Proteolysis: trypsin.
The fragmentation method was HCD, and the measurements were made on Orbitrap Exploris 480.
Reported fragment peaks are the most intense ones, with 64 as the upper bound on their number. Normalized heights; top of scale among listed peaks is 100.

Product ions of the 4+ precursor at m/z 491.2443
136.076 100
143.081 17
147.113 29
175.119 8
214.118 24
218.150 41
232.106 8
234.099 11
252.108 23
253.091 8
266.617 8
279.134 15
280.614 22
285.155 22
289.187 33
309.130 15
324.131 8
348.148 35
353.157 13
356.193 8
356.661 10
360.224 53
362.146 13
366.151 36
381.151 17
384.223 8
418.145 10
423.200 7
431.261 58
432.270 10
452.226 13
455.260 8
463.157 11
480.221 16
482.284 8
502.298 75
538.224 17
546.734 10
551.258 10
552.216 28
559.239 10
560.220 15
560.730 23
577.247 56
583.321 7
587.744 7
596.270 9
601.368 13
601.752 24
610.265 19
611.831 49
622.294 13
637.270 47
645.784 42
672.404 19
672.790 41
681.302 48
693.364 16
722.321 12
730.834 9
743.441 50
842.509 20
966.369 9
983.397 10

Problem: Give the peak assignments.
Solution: 147.113 is y1 | 218.150 is y2 | 289.187 is y3 | 360.224 is y4 | 431.261 is y5 | 502.298 is y6 | 601.368 is y7 | 672.404 is y8 | 743.441 is y9 | 842.509 is y10 | 583.321 is y13^2 | 611.831 is y14^2 | 693.364 is y15^2 | 252.108 is b3 | 309.130 is b4 | 366.151 is b5 | 232.106 is b6^2 | 577.247 is b7 | 983.397 is b11 | 560.730 is b12^2 | 610.265 is b13^2 | 645.784 is b14^2 | 681.302 is b15^2 | 730.834 is b16^2 | 234.099 is b3-H2O | 559.239 is b7-H2O | 560.220 is b7-NH3 | 280.614 is b7-NH3^2 | 362.146 is b8-NH3^2 | 966.369 is b11-NH3 | 552.216 is b12-NH3^2 | 601.752 is b13-NH3^2 | 637.270 is b14-NH3^2 | 672.790 is b15-NH3^2 | 722.321 is b16-NH3^2 | 143.081 is internal-AA | 214.118 is internal-AAA | 253.091 is internal-DH | 285.155 is internal-AAAA | 324.131 is internal-ADH | 381.151 is internal-GADH | 423.200 is internal-ADHV | 136.076 is immonium Y

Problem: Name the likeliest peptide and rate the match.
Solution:
  GGHGGPNYGADHVAAVAAAAAK - firm, 99%

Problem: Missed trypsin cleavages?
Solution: Zero missed sites.